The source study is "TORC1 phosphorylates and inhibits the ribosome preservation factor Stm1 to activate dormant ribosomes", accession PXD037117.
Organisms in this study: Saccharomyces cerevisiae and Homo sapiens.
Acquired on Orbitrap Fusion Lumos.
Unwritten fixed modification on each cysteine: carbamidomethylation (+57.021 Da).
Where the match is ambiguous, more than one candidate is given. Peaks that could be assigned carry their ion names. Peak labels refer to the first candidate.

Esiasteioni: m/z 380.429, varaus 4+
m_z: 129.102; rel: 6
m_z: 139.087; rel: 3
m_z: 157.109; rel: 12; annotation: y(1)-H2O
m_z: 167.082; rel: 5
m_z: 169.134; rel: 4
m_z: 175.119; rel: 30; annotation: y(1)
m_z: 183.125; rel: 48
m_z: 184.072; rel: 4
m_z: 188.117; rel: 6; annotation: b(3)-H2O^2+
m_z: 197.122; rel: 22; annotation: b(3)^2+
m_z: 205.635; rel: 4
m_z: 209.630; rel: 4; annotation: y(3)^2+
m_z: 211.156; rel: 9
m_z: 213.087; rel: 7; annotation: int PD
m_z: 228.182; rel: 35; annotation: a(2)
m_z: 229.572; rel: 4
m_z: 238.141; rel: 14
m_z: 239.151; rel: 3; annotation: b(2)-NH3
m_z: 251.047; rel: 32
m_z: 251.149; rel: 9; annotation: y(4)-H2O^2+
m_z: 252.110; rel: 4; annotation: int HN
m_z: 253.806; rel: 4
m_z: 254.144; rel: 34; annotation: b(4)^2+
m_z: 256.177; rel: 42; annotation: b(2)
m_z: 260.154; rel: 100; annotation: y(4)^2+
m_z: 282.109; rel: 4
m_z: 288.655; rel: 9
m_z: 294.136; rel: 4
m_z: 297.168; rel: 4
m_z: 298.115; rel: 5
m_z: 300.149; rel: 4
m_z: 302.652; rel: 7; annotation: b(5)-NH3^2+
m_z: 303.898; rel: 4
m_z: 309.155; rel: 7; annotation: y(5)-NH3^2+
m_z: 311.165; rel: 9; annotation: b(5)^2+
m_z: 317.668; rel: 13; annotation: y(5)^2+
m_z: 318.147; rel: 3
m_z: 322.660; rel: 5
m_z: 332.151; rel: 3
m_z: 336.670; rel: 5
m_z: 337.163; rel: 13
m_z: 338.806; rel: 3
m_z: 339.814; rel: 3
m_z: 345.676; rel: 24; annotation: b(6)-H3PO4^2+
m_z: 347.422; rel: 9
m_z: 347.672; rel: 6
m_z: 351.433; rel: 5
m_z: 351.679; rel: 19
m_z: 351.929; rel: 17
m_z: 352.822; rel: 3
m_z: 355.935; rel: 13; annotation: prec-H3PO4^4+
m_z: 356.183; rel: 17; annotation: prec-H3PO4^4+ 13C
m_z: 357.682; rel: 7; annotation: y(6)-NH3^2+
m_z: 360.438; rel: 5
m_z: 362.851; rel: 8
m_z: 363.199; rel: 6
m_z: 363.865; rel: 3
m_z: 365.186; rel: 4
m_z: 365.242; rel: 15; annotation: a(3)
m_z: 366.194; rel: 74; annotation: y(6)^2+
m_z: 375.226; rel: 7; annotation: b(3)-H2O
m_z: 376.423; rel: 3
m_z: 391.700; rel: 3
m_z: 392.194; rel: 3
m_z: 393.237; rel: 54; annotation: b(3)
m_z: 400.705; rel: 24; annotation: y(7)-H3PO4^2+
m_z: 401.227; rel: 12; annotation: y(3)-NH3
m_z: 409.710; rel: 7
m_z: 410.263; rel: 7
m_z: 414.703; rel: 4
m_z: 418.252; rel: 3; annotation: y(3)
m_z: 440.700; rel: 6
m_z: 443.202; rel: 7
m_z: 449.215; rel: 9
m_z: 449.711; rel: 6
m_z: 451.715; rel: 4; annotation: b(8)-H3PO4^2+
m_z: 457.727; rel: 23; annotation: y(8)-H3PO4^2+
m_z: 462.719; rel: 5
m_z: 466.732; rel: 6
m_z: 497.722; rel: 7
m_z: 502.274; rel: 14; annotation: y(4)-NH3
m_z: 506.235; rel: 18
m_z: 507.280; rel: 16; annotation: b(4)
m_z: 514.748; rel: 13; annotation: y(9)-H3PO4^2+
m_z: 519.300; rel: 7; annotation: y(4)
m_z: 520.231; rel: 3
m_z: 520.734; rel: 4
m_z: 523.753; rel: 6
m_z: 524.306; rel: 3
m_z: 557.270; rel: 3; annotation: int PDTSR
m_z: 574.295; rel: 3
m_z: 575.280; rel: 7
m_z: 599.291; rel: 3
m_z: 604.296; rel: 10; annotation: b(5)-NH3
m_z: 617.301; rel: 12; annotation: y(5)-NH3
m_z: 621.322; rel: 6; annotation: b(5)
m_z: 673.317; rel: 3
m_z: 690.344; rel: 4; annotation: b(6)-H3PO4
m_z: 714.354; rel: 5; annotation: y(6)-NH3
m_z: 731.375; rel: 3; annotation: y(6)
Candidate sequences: {"RVHNNS[+79.9663]PDTSRR": "very strong, 99%"}
Mods: phosphorylation on S6
Molecular formula: C56H96N25O23P
Matched intensity: 63%
Bond coverage: 9 of 11
Measured neutral mass: 1517.687 Da
Order taken from the database: R1-V2, S10-R11